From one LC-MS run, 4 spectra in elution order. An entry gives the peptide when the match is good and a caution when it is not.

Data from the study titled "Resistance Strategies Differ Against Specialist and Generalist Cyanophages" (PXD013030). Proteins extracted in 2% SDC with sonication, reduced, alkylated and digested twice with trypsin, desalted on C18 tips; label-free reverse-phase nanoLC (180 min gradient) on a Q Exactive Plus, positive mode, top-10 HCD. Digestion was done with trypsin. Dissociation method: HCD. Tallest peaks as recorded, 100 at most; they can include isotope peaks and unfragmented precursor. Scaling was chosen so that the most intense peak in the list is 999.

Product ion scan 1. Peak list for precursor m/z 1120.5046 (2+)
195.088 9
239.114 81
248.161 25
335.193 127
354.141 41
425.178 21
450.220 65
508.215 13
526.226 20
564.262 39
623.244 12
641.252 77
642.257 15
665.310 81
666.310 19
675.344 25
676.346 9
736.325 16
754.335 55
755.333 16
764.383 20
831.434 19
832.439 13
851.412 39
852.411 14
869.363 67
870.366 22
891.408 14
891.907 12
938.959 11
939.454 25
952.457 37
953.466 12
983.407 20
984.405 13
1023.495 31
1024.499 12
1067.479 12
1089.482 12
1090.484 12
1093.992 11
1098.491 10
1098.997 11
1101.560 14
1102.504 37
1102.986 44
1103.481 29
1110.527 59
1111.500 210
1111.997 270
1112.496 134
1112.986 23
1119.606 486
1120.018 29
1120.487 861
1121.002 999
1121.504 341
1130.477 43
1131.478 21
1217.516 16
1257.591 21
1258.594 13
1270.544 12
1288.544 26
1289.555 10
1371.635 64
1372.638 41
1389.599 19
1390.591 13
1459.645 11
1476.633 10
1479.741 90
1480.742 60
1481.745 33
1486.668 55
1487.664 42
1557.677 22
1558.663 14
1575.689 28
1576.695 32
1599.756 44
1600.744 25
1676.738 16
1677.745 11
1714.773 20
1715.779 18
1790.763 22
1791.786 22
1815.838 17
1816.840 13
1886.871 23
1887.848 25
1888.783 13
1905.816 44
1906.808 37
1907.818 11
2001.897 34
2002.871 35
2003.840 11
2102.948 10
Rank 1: HTDATDIDNFSATSVTNN(+0.98)STK
How sure: 99%
Precursor mass error: +3.1 ppm
Intensity explained: 42%
Backbone bonds with an ion: 19 of 20
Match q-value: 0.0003
Stretches of unproven order: T20-K21
Fragment matches: 248.161: y2 | 335.193: y3 | 450.220: y4 | 564.262: y5 | 665.310: y6 | 764.383: y7 | 851.412: y8 | 952.457: y9 | 1023.495: y10 | 1110.527: y11 | 1257.591: y12 | 1371.635: y13 | 1486.668: y14 | 1599.756: y15 | 1714.773: y16 | 1815.838: y17 | 1886.871: y18 | 2001.897: y19 | 2102.948: y20 | 239.114: b2 | 354.141: b3 | 425.178: b4 | 526.226: b5 | 641.252: b6 | 754.335: b7 | 869.363: b8 | 983.407: b9 | 1130.477: b10 | 1217.516: b11 | 1288.544: b12 | 1389.599: b13 | 1476.633: b14 | 1575.689: b15 | 1676.738: b16 | 1905.816: b18 | 508.215: b5-18 | 623.244: b6-18 | 736.325: b7-18 | 1270.544: b12-18 | 1557.677: b15-18 | 1888.783: b18-17 | 1111.500: precursor-18^2 | 642.257: b6+i | 666.310: y6+i | 755.333: b7+i | 852.411: y8+i | 870.366: b8+i | 953.466: y9+i | 984.405: b9+i | 1024.499: y10+i | 1111.997: precursor-18^2+i | 1112.496: precursor-18^2+2i | 1131.478: b10+i | 1258.594: y12+i | 1289.555: b12+i | 1372.638: y13+i | 1390.591: b13+i | 1487.664: y14+i | 1576.695: b15+i | 1677.745: b16+i | 1715.779: y16+i | 1816.840: y17+i | 1906.808: b18+i | 1907.818: b18+2i

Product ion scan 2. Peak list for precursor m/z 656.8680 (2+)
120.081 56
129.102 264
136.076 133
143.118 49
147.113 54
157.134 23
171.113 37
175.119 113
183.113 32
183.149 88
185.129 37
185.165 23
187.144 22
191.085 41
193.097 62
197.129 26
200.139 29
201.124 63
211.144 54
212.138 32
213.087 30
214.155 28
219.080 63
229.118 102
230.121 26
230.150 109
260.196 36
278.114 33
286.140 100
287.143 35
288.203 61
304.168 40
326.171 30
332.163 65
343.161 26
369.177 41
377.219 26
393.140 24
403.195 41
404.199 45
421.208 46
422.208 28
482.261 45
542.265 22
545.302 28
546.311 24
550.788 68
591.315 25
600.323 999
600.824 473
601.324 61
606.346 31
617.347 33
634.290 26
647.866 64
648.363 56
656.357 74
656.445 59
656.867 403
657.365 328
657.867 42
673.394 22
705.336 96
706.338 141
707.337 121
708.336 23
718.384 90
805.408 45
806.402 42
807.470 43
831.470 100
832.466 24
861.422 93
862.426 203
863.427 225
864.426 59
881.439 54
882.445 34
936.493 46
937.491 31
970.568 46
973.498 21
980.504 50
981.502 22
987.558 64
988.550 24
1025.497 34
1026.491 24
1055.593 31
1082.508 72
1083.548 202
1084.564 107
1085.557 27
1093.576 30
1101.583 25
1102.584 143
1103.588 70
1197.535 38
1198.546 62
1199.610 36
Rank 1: IPN(+0.98)GVLTSNQIR
How sure: 99%
Precursor mass error: +5.2 ppm
Intensity explained: 43%
Backbone bonds with an ion: 7 of 11
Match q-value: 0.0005
Stretches of unproven order: G4-V5, T7-Q10
Fragment matches: 175.119: y1 | 288.203: y2 | 718.384: y6 | 831.470: y7 | 987.558: y9 | 1102.584: y10 | 600.323: y11^2 | 211.144: b2 | 326.171: b3 | 482.261: b5 | 591.315: y11-18^2 | 183.149: a2 | 647.866: precursor-18^2 | 656.867: precursor^2 | 369.177: PN(+0.98)GV internal | 600.824: y11^2+i | 601.324: y11^2+2i | 648.363: precursor-18^2+i | 657.365: precursor^2+i | 657.867: precursor^2+2i | 832.466: y7+i | 1103.588: y10+i

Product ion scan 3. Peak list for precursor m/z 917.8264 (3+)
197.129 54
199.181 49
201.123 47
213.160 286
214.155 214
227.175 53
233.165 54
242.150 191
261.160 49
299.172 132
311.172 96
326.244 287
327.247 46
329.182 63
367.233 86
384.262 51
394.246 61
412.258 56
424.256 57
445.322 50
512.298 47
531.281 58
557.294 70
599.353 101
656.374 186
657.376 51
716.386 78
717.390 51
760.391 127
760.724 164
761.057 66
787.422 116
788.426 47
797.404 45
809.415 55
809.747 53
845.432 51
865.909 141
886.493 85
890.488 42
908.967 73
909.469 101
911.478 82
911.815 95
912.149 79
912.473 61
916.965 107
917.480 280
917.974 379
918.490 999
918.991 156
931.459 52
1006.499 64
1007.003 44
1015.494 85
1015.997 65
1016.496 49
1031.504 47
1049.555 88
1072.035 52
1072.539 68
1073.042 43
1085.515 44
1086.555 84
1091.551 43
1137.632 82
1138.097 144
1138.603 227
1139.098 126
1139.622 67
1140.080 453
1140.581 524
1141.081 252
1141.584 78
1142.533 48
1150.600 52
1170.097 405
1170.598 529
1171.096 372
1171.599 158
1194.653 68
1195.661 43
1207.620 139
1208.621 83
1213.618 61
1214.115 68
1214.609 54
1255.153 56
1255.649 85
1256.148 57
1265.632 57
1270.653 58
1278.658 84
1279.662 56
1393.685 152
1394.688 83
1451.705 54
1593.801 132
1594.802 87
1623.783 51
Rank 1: LVLFPGLSADSAEK(+57.02)EPGGDLVPANAVK
How sure: 25%
Also possible: LVLFPGLSAD(+57.02)SAEKEPGGDLVPANAVK (confidence 10%); LVLFPGLSADSAE(+57.02)KEPGGDLVPANAVK (confidence 5%)
The site of the modification is ambiguous.
Fragment matches for the first candidate: 599.353: y6 | 1137.632: y12 | 1006.499: y20^2 | 1091.551: y22^2 | 1140.080: y23^2 | 1213.618: y24^2 | 809.415: y24^3 | 213.160: b2 | 326.244: b3 | 329.182: GLSA internal | 327.247: b3+i | 809.747: y24^3+i | 1007.003: y20^2+i | 1140.581: y23^2+i | 1141.081: y23^2+2i | 1141.584: y23^2+3i | 1214.115: y24^2+i | 1214.609: y24^2+2i

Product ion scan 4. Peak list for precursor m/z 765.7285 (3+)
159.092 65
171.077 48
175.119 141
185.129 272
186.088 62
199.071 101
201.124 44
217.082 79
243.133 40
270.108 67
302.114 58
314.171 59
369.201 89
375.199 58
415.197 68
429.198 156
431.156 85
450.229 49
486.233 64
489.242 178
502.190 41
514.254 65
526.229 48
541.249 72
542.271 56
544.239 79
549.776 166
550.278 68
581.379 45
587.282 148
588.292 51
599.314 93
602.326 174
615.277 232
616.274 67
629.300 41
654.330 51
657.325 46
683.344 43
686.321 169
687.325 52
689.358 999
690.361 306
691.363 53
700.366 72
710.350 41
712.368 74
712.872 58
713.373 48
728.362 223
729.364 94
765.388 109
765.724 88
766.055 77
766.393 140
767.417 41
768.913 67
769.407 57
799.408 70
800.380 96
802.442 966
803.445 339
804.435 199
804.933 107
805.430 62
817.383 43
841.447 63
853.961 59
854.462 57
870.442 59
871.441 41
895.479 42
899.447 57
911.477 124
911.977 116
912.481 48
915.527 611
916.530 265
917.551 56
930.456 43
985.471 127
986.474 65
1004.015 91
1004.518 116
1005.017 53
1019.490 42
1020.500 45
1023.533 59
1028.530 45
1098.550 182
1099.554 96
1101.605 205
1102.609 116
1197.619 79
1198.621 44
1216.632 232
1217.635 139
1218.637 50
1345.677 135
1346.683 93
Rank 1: K(+57.02)ADIDAEVQAVIDAIGSSHGGGK
How sure: 15%
Also possible: (+57.02)-KADIDAEVQAVIDAIGSSHGGGK (confidence 15%)
The site of the modification is ambiguous.
Fragment matches for the first candidate: 542.271: y6 | 629.300: y7 | 686.321: y8 | 799.408: y9 | 870.442: y10 | 985.471: y11 | 800.380: b7 | 899.447: b8 | 450.229: b8^2 | 514.254: b9^2 | 1098.550: b10 | 549.776: b10^2 | 1197.619: b11 | 599.314: b11^2 | 765.724: precursor^3 | 550.278: b10^2+i | 687.325: y8+i | 766.055: precursor^3+i | 766.393: precursor^3+2i | 871.441: y10+i | 986.474: y11+i | 1099.554: b10+i | 1198.621: b11+i